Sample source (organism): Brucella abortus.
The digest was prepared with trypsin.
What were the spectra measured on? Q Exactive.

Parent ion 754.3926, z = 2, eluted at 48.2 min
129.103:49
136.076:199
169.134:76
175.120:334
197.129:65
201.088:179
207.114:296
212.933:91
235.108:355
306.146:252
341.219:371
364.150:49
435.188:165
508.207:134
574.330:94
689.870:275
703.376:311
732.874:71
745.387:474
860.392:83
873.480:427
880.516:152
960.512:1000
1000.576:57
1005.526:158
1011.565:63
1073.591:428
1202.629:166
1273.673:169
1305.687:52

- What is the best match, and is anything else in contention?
  AYAEISGIESAQIR
Match confidence: very high

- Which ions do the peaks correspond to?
  175.120  y1
574.330  y5
703.376  y6
873.480  y8
960.512  y9
1073.591  y10
1202.629  y11
1273.673  y12
235.108  b2
306.146  b3
435.188  b4
207.114  a2
745.387  p-18^2
201.088  internal-AE
364.150  internal-YAE
136.076  Y immonium